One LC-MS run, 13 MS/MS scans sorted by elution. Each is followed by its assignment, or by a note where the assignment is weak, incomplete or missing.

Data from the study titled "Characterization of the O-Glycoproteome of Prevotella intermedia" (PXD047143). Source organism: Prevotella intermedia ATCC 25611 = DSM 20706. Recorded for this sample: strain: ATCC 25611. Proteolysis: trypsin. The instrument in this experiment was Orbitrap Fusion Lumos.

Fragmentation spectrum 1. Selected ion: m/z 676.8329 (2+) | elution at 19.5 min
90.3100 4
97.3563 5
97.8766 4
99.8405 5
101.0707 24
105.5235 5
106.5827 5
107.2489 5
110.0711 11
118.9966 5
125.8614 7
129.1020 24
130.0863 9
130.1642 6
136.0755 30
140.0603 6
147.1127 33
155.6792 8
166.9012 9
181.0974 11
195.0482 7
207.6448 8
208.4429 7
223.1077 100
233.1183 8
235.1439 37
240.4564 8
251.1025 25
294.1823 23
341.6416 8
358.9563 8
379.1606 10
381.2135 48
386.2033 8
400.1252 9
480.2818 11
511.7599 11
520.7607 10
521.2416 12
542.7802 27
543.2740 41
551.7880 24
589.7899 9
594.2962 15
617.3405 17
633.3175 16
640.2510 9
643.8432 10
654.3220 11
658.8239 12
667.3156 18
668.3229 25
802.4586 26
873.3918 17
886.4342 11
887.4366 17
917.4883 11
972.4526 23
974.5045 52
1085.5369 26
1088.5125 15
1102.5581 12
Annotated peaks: 147.1127 y1 +K; 294.1823 y2 +F; 381.2135 y3 +S; 480.2818 y4 +V; 617.3405 y5 +H; 802.4586 y6 +K(+57.02); 917.4883 y7 +D; 974.5045 y8 +G; 1102.5581 y9 +Q; 551.7880 y9^2; 633.3175 y10^2 +Y; 251.1025 b2 +SY; 379.1606 b3 +Q; 873.3918 b7; 972.4526 b8 +V; 129.1020 y1-H2O; 130.0863 y1-NH3; 1085.5369 y9-NH3; 542.7802 y9-H2O^2; 543.2740 y9-NH3^2; 521.2416 b9-H2O^2; 223.1077 a2; 668.3229 parent-NH3^2; 101.0707 Imm-Q; 110.0711 Imm-H; 136.0755 Imm-Y
ID: SYQGDK(+57.02)HVSFK (75%) or other (25%)
Neutral mass: 1351.651 Da

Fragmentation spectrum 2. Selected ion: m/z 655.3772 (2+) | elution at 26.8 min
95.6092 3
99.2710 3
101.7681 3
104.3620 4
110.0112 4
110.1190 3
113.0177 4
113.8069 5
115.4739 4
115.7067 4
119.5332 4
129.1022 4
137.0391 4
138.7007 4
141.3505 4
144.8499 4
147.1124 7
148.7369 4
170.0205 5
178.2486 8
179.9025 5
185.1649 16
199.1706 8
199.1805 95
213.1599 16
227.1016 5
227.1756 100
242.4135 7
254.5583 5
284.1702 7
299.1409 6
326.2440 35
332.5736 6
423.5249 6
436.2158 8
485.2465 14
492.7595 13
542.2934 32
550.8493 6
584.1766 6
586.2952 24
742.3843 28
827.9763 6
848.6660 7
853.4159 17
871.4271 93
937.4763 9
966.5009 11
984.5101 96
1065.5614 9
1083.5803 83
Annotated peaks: 147.1124 y1 +K; 284.1702 y2 +H; 485.2465 y4 +NS; 586.2952 y5 +T; 742.3843 y6 +K(+27.99); 871.4271 y7 +E; 436.2158 y7^2; 984.5101 y8 +L; 492.7595 y8^2; 1083.5803 y9 +V; 542.2934 y9^2; 227.1756 b2 +LI; 326.2440 b3 +V; 129.1022 y1-H2O; 853.4159 y7-H2O; 966.5009 y8-H2O; 1065.5614 y9-H2O; 199.1805 a2; 185.1649 internal IV-CO; 213.1599 internal IV
ID: LIVLEK(+27.99)TNSHK (90%)
Theoretical neutral mass: 1308.7402 Da
Mass error: -0.2 ppm
Matched intensity: 82%
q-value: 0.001
Neutral mass: 1308.740 Da
Residues whose order the peaks leave open: N8-S9

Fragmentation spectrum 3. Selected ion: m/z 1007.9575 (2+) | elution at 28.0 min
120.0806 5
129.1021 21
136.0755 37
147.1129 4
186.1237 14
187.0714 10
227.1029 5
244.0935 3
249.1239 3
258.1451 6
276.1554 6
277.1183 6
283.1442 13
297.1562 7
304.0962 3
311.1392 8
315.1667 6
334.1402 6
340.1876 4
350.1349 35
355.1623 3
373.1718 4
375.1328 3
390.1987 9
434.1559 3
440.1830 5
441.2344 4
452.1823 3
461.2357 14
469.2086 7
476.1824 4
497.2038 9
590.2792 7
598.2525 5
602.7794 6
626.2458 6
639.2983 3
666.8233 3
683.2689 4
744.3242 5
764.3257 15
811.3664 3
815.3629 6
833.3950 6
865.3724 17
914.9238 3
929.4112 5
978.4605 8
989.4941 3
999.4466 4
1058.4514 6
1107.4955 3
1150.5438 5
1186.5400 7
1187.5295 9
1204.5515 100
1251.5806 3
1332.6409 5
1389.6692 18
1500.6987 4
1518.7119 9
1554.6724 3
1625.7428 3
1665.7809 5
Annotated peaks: 147.1129 y1 +K; 276.1554 y2 +E; 390.1987 y3 +N; 461.2357 y4 +A; 590.2792 y5 +E; 764.3257 y6 +C(+71.04); 865.3724 y7 +T; 978.4605 y8 +I; 1107.4955 y9 +E; 1204.5515 y10 +P; 602.7794 y10^2; 1332.6409 y11 +K; 666.8233 y11^2; 1389.6692 y12 +G; 1518.7119 y13 +E; 1665.7809 y14 +F; 833.3950 y14^2; 914.9238 y15^2 +Y; 187.0714 b2 +GE; 350.1349 b3 +Y; 497.2038 b4 +F; 626.2458 b5 +E; 683.2689 b6 +G; 811.3664 b7 +K; 1150.5438 b10 +PEI; 1251.5806 b11 +T; 1554.6724 b13 +C(+71.04)E; 129.1021 y1-H2O; 258.1451 y2-H2O; 373.1718 y3-NH3; 1186.5400 y10-H2O; 1187.5295 y10-NH3; 1500.6987 y13-H2O; 469.2086 a4; 598.2525 a5; 999.4466 parent-NH3^2; 186.1237 internal GK; 227.1029 internal PE; 244.0935 internal NE; 249.1239 internal FE-CO; 277.1183 internal FE; 283.1442 internal YF-CO; 297.1562 internal EGK-H2O; 304.0962 internal C(+71.04)E; 311.1392 internal YF; 315.1667 internal EGK; 334.1402 internal FEG; 340.1876 internal PEI; 375.1328 internal C(+71.04)EA; 440.1830 internal EYF; 441.2344 internal PEIT; 476.1824 internal TC(+71.04)EA; 744.3242 internal PEITC(+71.04)E; 120.0806 Imm-F; 136.0755 Imm-Y
ID: GEYFEGKPEITC(+71.04)EANEK (90%)
Theoretical neutral mass: 2013.8990 Da
Mass error: +0.7 ppm
Matched intensity: 94%
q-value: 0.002
Neutral mass: 2013.900 Da
Residues whose order the peaks leave open: G1-E2

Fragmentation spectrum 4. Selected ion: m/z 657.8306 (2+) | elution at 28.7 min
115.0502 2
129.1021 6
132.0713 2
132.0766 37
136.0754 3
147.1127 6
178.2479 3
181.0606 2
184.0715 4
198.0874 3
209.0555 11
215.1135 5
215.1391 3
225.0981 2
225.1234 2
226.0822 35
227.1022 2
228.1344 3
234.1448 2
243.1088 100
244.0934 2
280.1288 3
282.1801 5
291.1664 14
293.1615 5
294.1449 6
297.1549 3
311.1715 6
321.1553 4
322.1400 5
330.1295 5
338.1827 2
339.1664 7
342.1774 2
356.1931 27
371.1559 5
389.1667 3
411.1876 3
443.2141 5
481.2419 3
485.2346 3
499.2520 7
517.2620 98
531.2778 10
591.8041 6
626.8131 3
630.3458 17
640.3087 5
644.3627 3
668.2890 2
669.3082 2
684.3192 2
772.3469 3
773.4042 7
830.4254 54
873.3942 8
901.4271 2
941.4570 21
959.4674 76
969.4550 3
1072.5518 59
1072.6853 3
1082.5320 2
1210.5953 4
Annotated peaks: 147.1127 y1 +K; 234.1448 y2 +S; 291.1664 y3 +G; 517.2620 y5 +PE; 630.3458 y6 +L; 773.4042 y7 +E(+14.02); 830.4254 y8 +G; 959.4674 y9 +E; 1072.5518 y10 +I; 243.1088 b2 +NQ; 356.1931 b3 +I; 485.2346 b4 +E; 129.1021 y1-H2O; 499.2520 y5-H2O; 941.4570 y9-H2O; 591.8041 y11-H2O^2; 225.0981 b2-H2O; 226.0822 b2-NH3; 338.1827 b3-H2O; 339.1664 b3-NH3; 668.2890 b6-NH3; 215.1135 a2; 227.1022 internal PE; 330.1295 internal EGE(+14.02); 371.1559 internal PEGS; 443.2141 internal IEGE(+14.02)
ID: NQIEGE(+14.02)LPEGSK (90%)
Theoretical neutral mass: 1313.6463 Da
Mass error: +0.3 ppm
Matched intensity: 76%
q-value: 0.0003
Protein's organism: Prevotella intermedia
Neutral mass: 1313.647 Da
Residues whose order the peaks leave open: N1-Q2, P8-E9

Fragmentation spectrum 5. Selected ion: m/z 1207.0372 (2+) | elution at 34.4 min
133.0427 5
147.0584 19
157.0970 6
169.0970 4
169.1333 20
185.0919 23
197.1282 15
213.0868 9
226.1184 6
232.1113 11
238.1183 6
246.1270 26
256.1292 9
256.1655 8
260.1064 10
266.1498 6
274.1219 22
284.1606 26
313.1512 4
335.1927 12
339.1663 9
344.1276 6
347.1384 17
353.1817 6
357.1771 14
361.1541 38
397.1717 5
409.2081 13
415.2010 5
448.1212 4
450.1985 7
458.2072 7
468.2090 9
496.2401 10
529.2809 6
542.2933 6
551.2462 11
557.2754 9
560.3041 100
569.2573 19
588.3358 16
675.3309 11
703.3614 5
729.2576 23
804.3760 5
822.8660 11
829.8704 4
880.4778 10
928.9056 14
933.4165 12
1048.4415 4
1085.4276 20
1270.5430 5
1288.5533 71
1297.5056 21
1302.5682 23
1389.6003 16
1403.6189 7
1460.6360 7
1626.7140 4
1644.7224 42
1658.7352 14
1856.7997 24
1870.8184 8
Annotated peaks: none
ID: none found
Neutral mass: 2412.060 Da

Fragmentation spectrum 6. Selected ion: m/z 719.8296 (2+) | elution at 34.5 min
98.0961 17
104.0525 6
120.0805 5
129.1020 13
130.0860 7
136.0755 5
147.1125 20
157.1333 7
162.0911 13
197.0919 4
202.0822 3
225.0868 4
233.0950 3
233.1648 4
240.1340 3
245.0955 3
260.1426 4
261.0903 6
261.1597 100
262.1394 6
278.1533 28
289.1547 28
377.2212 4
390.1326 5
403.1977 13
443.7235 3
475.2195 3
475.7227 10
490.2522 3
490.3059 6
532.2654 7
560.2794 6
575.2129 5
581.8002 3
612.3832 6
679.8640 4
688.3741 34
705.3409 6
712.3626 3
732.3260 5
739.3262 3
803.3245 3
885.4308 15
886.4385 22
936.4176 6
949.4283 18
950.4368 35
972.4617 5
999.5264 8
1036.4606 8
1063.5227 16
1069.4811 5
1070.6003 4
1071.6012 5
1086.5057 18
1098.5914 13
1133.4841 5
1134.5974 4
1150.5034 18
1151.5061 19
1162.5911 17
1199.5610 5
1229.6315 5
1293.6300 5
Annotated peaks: 147.1125 y1 +K; 262.1394 y2 +D; 490.2522 y4 +DI; 705.3409 y6 +SQ; 949.4283 y8 +PM(+15.99); 475.2195 y8^2; 1036.4606 y9 +S; 1150.5034 y10 +N; 289.1547 b2 +(+26.02)-YV; 403.1977 b3 +N; 129.1020 y1-H2O; 130.0860 y1-NH3; 885.4308 y8-CH4SO; 972.4617 y9-CH4SO; 1086.5057 y10-CH4SO; 1133.4841 y10-NH3; 162.0911 a1; 261.1597 a2; 575.2129 internal PM(+15.99)SQD; 104.0525 Imm-M; 136.0755 Imm-Y; 1151.5061 y10 13C
ID: (+26.02)-YVNSPM(+15.99)SQDIDK (85%) or other (15%)
Theoretical neutral mass: 1437.6446 Da
Mass error: +0.0 ppm
Matched intensity: 49%
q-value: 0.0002
Neutral mass: 1437.645 Da
Residues whose order the peaks leave open: Y1-V2, P5-M6, S7-Q8, D9-I10

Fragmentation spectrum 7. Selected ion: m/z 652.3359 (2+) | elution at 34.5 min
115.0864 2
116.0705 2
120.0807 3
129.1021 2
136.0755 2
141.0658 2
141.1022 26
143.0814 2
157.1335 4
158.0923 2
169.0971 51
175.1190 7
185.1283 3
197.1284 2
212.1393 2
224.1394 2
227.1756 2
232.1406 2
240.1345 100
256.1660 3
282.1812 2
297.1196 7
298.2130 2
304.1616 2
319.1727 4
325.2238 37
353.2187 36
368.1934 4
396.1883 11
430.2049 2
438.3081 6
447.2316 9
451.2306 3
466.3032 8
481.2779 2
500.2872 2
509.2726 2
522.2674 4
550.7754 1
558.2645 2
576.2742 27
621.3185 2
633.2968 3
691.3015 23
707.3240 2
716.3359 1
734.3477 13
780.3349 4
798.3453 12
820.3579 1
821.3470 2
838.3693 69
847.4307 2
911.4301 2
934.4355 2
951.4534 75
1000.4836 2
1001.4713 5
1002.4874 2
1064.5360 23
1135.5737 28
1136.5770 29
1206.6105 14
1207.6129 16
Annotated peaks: 175.1190 y1 +R; 232.1406 y2 +G; 319.1727 y3 +S; 447.2316 y4 +Q; 576.2742 y5 +E; 691.3015 y6 +D; 838.3693 y7 +F; 951.4534 y8 +L; 1064.5360 y9 +I; 1135.5737 y10 +A; 1206.6105 y11 +A; 169.0971 b2 +PA; 240.1345 b3 +A; 353.2187 b4 +I; 466.3032 b5 +L; 158.0923 y1-NH3; 430.2049 y4-NH3; 558.2645 y5-H2O; 820.3579 y7-H2O; 821.3470 y7-NH3; 934.4355 y8-NH3; 141.1022 a2; 212.1393 a3; 325.2238 a4; 438.3081 a5; 115.0864 internal AA-CO; 143.0814 internal AA; 157.1335 internal AI-CO; 185.1283 internal AI; 227.1756 internal IL; 256.1660 internal AAI; 298.2130 internal AIL; 120.0807 Imm-F; 1136.5770 y10 13C; 1207.6129 y11 13C
ID: PAAILFDEQSGR (99%)
Theoretical neutral mass: 1302.6568 Da
Mass error: +0.3 ppm
Matched intensity: 86%
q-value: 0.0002
Neutral mass: 1302.657 Da
Residues whose order the peaks leave open: none

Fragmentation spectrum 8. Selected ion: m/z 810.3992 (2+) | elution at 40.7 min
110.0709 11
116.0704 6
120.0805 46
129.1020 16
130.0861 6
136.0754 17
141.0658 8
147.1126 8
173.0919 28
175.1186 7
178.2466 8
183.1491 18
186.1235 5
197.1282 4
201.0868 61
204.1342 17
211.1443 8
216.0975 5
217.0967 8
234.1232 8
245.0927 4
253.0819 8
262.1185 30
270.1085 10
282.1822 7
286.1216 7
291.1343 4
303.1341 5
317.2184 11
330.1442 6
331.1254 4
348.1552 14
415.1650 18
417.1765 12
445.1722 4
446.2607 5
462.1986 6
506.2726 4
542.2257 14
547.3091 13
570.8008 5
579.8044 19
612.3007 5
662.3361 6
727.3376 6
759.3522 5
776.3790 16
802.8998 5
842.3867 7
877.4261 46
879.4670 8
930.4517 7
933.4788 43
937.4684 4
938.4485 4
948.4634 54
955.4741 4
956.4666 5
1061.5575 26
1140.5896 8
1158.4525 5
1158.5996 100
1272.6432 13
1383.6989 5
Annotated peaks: 147.1126 y1 +K; 204.1342 y2 +G; 317.2184 y3 +L; 446.2607 y4 +E; 547.3091 y5 +T; 662.3361 y6 +D; 776.3790 y7 +N; 877.4261 y8 +T; 948.4634 y9 +A; 1158.5996 y11 +PL; 579.8044 y11^2; 1272.6432 y12 +N; 201.0868 b2 +GE(+14.02); 348.1552 b3 +F; 462.1986 b4 +N; 129.1020 y1-H2O; 130.0861 y1-NH3; 186.1235 y2-H2O; 759.3522 y7-NH3; 930.4517 y9-H2O; 1140.5896 y11-H2O; 570.8008 y11-H2O^2; 330.1442 b3-H2O; 445.1722 b4-NH3; 542.2257 b5-NH3; 173.0919 a2; 183.1491 internal PL-CO; 211.1443 internal PL; 216.0975 internal TN; 234.1232 internal FN-CO; 262.1185 internal FN; 282.1822 internal PLA; 291.1343 internal E(+14.02)F; 331.1254 internal TND; 612.3007 internal PLATND; 120.0805 Imm-F
ID: GE(+14.02)FNPLATNDTELGK (90%)
Theoretical neutral mass: 1618.7839 Da
Mass error: -0.0 ppm
Matched intensity: 71%
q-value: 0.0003
Neutral mass: 1618.784 Da
Residues whose order the peaks leave open: G1-E2, P5-L6

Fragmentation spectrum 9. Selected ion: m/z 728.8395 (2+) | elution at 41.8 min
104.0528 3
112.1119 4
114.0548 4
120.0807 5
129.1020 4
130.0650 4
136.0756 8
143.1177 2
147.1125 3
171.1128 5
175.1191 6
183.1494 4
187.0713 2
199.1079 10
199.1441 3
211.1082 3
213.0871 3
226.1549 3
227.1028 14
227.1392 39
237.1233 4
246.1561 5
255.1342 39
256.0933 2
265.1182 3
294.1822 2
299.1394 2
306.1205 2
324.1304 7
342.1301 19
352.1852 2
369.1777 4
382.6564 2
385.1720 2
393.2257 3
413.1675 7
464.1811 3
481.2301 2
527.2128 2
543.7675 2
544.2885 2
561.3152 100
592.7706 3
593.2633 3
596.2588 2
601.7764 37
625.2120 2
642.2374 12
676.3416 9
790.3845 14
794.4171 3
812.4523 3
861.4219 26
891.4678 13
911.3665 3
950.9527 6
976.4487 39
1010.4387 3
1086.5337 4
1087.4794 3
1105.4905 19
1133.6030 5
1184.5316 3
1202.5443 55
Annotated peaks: 175.1191 y1 +R; 246.1561 y2 +A; 393.2257 y3 +F; 561.3152 y5 +PA; 676.3416 y6 +D; 790.3845 y7 +N; 861.4219 y8 +A; 976.4487 y9 +D; 1105.4905 y10 +E; 1202.5443 y11 +P; 601.7764 y11^2; 255.1342 b2 +(+26.02)-LD; 352.1852 b3 +P; 481.2301 b4 +E; 596.2588 b5 +D; 544.2885 y5-NH3; 1087.4794 y10-H2O; 1184.5316 y11-H2O; 592.7706 y11-H2O^2; 593.2633 y11-NH3^2; 237.1233 b2-H2O; 112.1119 a1; 227.1392 a2; 187.0713 internal DA; 199.1079 internal PE-CO; 213.0871 internal DP; 227.1028 internal PE; 342.1301 internal DPE; 413.1675 internal PEDA; 527.2128 internal PEDAN; 642.2374 internal PEDAND; 120.0807 Imm-F
ID: (+26.02)-LDPEDANDPAFAR (75%) or other (25%)
Neutral mass: 1455.664 Da

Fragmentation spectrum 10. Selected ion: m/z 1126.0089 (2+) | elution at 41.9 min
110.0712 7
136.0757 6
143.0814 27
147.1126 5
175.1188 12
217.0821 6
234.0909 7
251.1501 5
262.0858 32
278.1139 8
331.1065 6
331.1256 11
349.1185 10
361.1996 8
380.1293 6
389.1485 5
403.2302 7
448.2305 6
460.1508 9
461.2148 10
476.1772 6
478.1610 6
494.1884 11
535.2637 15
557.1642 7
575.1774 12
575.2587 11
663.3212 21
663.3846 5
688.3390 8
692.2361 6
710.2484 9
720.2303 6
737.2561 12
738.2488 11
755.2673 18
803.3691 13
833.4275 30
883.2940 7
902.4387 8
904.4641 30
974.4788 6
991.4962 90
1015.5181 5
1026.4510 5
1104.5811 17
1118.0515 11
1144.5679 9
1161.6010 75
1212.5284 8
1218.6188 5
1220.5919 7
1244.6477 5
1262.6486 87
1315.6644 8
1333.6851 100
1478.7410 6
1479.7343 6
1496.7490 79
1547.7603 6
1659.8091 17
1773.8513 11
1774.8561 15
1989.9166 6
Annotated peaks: 175.1188 y1 +R; 361.1996 y2 +W; 448.2305 y3 +S; 535.2637 y4 +S; 663.3212 y5 +Q; 833.4275 y7 +GI; 904.4641 y8 +A; 991.4962 y9 +S; 1104.5811 y10 +L; 1161.6010 y11 +G; 1262.6486 y12 +T; 1333.6851 y13 +A; 1496.7490 y14 +Y; 1659.8091 y15 +Y; 1773.8513 y16 +N; 1989.9166 y18 +SE; 262.0858 b2 +(+43.01)-SM; 349.1185 b3 +S; 478.1610 b4 +E; 755.2673 b6 +NY; 974.4788 y9-NH3; 1144.5679 y11-NH3; 1244.6477 y12-H2O; 1315.6644 y13-H2O; 1478.7410 y14-H2O; 1479.7343 y14-NH3; 331.1065 b3-H2O; 460.1508 b4-H2O; 575.1774 b5-NH3; 737.2561 b6-H2O; 234.0909 a2; 217.0821 internal SE; 278.1139 internal NY; 331.1256 internal SEN; 494.1884 internal SENY; 136.0757 Imm-Y; 1774.8561 y16 13C
ID: (+43.01)-SMSENYYATGLSAGIQSSWR (35%) or (+43.01)-SMSENYYATGISAGIQSSWR (35%) or other (30%)
Mass alone cannot separate the I and L versions.
Neutral mass: 2250.003 Da

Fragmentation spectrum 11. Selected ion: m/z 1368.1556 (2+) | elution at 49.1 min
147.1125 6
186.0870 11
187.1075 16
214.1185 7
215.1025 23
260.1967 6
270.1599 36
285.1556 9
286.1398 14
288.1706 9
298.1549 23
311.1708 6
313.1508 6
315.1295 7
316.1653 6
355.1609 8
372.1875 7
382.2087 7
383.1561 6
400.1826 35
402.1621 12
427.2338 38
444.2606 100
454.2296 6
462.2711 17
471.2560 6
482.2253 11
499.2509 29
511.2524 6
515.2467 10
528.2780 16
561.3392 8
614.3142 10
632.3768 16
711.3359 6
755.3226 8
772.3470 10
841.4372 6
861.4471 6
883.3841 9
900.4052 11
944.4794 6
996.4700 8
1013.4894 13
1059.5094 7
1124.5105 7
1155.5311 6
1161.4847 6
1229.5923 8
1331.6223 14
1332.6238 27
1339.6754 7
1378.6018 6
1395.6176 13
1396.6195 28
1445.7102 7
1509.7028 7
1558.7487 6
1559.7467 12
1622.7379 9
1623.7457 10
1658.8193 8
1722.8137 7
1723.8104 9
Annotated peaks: 147.1125 y1 +K; 260.1967 y2 +L; 215.1025 b2 +DV; 286.1398 b3 +A; 400.1826 b4 +N; 499.2509 b5 +V; 772.3470 b8 +SGE; 900.4052 b9 +Q; 1013.4894 b10 +I; 1339.6754 b13 +VNI; 383.1561 b4-NH3; 482.2253 b5-NH3; 755.3226 b8-NH3; 883.3841 b9-NH3; 996.4700 b10-NH3; 187.1075 a2; 372.1875 a4; 471.2560 a5; 285.1556 internal VAN; 315.1295 internal GEQ; 402.1621 internal SGEQ
ID: DVANVSGEQIVNIGSQDMN(+0.98)DTVWLK isolated at M+2 (55%) or DVANVSGEQIVN(+0.98)IGSQDMNDTVWLK isolated at M+2 (20%) or DVANVSGEQIVNIGSQ(+0.98)DMNDTVWLK isolated at M+2 (15%)
Neutral mass: 2734.297 Da (M+2 peak)

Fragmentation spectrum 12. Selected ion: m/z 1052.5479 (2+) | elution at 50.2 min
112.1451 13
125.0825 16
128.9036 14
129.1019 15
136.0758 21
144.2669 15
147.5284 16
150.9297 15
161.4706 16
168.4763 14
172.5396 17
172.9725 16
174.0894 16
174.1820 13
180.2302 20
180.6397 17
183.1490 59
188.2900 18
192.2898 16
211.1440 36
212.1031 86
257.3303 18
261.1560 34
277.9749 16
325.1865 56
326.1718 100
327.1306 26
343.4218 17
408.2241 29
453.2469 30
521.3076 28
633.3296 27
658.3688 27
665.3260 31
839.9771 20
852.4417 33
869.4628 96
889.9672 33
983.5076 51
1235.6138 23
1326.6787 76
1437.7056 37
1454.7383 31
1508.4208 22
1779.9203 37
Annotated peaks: 261.1560 y2 +NK; 408.2241 y3 +F; 521.3076 y4 +L; 658.3688 y5 +H; 869.4628 y7 +PN; 983.5076 y8 +N; 1326.6787 y11 +TEI; 1454.7383 y12 +Q; 889.9672 y15^2 +PNL; 211.1440 b2 +PI; 326.1718 b3 +D; 129.1019 y1-H2O; 852.4417 y7-NH3; 1437.7056 y12-NH3; 633.3296 b6-NH3; 183.1490 a2; 212.1031 internal PN; 325.1865 internal PNL; 327.1306 internal DPN; 453.2469 internal PNLQ
ID: PIDPNLQTEINPNHLFNK (99%)
Theoretical neutral mass: 2103.0749 Da
Mass error: +3.0 ppm
Matched intensity: 67%
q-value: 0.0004
Neutral mass: 2103.081 Da
Termini: one end was not made by the enzyme
Residues whose order the peaks leave open: P1-I2, P4-L6, T8-I10, P12-N13, N17-K18

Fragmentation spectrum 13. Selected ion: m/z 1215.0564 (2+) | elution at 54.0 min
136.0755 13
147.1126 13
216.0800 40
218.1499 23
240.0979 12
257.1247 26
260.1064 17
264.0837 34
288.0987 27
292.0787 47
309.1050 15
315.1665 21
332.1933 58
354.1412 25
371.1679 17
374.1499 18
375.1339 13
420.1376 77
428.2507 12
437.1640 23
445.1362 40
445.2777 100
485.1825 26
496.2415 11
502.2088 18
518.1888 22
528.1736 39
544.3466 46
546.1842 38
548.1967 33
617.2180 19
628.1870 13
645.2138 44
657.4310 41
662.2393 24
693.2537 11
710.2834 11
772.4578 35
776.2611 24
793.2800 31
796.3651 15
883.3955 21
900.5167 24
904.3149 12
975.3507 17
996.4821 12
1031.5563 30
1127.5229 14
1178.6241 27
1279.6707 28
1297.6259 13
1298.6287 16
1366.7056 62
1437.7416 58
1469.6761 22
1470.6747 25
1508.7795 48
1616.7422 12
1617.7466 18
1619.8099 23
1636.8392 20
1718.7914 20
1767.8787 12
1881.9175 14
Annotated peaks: 147.1126 y1 +K; 218.1499 y2 +A; 332.1933 y3 +N; 445.2777 y4 +L; 544.3466 y5 +V; 657.4310 y6 +L; 772.4578 y7 +D; 900.5167 y8 +Q; 1031.5563 y9 +M; 1178.6241 y10 +F; 1279.6707 y11 +T; 1366.7056 y12 +S; 1437.7416 y13 +A; 1508.7795 y14 +A; 1636.8392 y15 +Q; 1767.8787 y16 +M; 1881.9175 y17 +N; 292.0787 b2 +C(+57.02)M; 420.1376 b3 +Q; 548.1967 b4 +Q; 662.2393 b5 +N; 793.2800 b6 +M; 315.1665 y3-NH3; 428.2507 y4-NH3; 1619.8099 y15-NH3; 996.4821 y18-H2O^2; 645.2138 b5-NH3; 776.2611 b6-NH3; 904.3149 b7-NH3; 975.3507 b8-NH3; 264.0837 a2; 257.1247 internal QQ; 260.1064 internal MQ; 371.1679 internal QQN; 374.1499 internal QNM; 375.1339 internal MQD; 502.2088 internal MQQN
ID: C(+57.02)MQQNMQAASTFMQDLVLNAK (99%)
Theoretical neutral mass: 2428.1007 Da
Mass error: -1.0 ppm
Matched intensity: 67%
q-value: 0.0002
Neutral mass: 2428.098 Da
Termini: one end was not made by the enzyme
Residues whose order the peaks leave open: C1-M2